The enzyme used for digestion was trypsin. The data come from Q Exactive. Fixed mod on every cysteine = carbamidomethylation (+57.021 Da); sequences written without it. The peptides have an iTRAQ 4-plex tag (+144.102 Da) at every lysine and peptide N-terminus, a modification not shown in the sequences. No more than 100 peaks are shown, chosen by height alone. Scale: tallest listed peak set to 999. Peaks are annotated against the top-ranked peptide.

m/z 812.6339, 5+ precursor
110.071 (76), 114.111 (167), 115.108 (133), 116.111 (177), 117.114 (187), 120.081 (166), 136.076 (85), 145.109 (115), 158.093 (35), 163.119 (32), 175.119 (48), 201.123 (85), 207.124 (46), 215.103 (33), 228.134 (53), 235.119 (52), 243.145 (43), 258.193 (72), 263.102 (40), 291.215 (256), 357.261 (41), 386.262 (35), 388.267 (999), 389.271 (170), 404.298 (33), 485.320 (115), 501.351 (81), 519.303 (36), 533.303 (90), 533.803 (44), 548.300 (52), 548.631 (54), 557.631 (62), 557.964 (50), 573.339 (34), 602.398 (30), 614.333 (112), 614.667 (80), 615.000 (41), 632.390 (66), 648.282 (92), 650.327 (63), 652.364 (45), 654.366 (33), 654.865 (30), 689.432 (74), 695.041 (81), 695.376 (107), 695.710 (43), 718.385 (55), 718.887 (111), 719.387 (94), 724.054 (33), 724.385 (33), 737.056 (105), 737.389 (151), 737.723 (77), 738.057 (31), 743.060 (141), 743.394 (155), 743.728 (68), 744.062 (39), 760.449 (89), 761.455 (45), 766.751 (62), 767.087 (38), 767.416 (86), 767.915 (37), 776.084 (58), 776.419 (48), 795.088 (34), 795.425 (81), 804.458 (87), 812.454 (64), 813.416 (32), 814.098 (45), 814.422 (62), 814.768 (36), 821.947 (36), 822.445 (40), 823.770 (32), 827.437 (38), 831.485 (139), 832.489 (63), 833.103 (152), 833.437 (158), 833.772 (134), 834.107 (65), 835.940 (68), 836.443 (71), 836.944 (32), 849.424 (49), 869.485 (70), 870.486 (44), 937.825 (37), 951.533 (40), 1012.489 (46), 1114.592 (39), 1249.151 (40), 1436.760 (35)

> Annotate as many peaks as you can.
  291.22 y1+ +K
  388.27 y2+ +P
  501.35 y3+ +L
  602.40 y4+ +T
  689.43 y5+ +S
  804.46 y6+ +D
  951.53 y7+ +F
  258.19 b1+ +L
  357.26 b2+ +V
  485.32 b3+ +Q
  632.39 b4+ +F
  760.45 b5+ +Q
  831.49 b6+ +A
  533.30 b8++ +PH
  654.37 b10++ +LE
  1436.76 b11+ +E
  718.89 b11++
  767.42 b12++ +P
  835.94 b13++ +H
  557.63 b13+++
  614.33 b15+++ +LG
  695.04 b17+++ +LE
  724.05 b18+++ +S
  743.06 b19+++ +G
  776.08 b20+++ +V
  795.09 b21+++ +G
  1249.15 b23++ +GG
  833.10 b23+++
  827.44 b13-NH3++
  207.12 PH-CO internal
  215.10 VD internal
  228.13 VQ internal
  235.12 PH internal
  263.10 FD internal
  110.07 H immonium
  120.08 F immonium
  145.11 cleaved tag
  114.11 tag reporter
  115.11 tag reporter
  116.11 tag reporter
  117.11 tag reporter
  389.27 y2+ isotope
  533.80 b8++ isotope
  557.96 b13+++ isotope
  614.67 b15+++ isotope
  615.00 b15+++ 2nd isotope
  654.87 b10++ isotope
  695.38 b17+++ isotope
  695.71 b17+++ 2nd isotope
  719.39 b11++ isotope
  724.39 b18+++ isotope
  743.39 b19+++ isotope
  743.73 b19+++ 2nd isotope
  744.06 b19+++ 3rd isotope
  761.46 b5+ isotope
  767.92 b12++ isotope
  776.42 b20+++ isotope
  795.43 b21+++ isotope
  832.49 b6+ isotope
  833.44 b23+++ isotope
  833.77 b23+++ 2nd isotope
  834.11 b23+++ 3rd isotope
  836.44 b13++ isotope
  836.94 b13++ 2nd isotope

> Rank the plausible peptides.
LVQFQAPHLEEPHLGLESGVGGGVVDLNAFDSTLPK, 99%

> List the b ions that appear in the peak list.
b1, b2, b3, b4, b5, b6, b8, b10, b11, b12, b13, b15, b17, b18, b19, b20, b21 and b23.